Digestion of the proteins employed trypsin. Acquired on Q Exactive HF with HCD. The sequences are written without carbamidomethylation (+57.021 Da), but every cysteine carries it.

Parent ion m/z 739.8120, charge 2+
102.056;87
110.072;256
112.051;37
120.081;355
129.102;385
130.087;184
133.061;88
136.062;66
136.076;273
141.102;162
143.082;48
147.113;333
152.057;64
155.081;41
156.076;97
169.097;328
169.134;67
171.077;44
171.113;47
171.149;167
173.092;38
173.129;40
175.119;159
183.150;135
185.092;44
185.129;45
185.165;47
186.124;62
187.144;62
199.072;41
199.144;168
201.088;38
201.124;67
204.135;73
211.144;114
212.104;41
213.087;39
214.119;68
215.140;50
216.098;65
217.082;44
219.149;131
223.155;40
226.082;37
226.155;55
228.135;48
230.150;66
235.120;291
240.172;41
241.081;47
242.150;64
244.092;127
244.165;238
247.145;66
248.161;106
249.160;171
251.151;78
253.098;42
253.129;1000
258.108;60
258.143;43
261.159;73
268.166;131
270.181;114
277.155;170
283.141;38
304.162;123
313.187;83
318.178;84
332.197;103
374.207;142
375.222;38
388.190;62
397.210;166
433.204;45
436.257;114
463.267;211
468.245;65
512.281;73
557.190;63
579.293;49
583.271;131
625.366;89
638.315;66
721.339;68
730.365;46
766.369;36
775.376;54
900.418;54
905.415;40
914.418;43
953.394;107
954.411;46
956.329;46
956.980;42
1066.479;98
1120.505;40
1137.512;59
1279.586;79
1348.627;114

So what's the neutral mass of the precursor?
Result 1477.609 Da; calc: (m/z − 1.00728) × 2.

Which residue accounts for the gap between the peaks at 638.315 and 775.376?
gap=137.061; residue=histidine (H); residue mass=137.059

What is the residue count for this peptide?
12 residues in total.

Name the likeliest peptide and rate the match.
(pyro)-QSENDFHDFQTK (very high)

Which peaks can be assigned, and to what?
{"102.056": "imm E", "110.072": "imm H", "120.081": "imm F", "129.102": "y1-H2O", "130.087": "y1-NH3", "147.113": "y1", "171.077": "a2", "199.072": "b2", "230.150": "y2-H2O", "248.161": "y2", "388.190": "y6++", "557.190": "b5", "638.315": "y5", "775.376": "y6", "905.415": "y7-NH3"}

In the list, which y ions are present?
y1, y2, y5 and y6.

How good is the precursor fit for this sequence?
The calculated value is m/z 739.8128, and the resulting error is -1.0 ppm.

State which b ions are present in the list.
b2 and b5.